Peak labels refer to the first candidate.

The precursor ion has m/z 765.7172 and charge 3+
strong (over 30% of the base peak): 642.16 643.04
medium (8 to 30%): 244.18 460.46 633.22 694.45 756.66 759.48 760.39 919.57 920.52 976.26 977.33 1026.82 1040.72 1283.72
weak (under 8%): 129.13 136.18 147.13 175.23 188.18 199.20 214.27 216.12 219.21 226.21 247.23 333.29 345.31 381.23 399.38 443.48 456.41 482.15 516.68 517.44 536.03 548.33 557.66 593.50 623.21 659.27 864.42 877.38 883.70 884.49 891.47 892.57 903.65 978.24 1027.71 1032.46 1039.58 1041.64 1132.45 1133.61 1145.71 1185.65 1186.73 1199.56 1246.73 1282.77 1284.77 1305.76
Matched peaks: {"919.57": "y8", "759.48": "y14^2", "460.46": "y4 or y8^2", "920.52": "y8 isotope", "694.45": "y6", "1040.72": "y19^2", "976.26": "y18^2", "244.18": "y2-H2O", "216.12": "b2", "883.70": "y16^2", "199.20": "b2-NH3", "188.18": "a2", "891.47": "b8", "175.23": "y1", "1246.73": "y11", "1145.71": "y10", "345.31": "b3"}
Candidate: NTEGQTM[+15.9949]LASTLIPQPHPTSR (99%)
Calculated mass: 2294.1325 Da; Precursor error: -1.2 ppm; Bond coverage: 10 of 20; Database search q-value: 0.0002; Precursor neutral mass: 2294.130 Da

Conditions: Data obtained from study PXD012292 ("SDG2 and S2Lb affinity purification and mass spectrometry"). Taxon: Arabidopsis thaliana. Conditions of this sample: material: seedlings; time: 10 days old. The digesting enzyme was trypsin. Instrument of acquisition: Orbitrap Fusion. Fragment masses are of low resolution, good to about 0.5 m/z.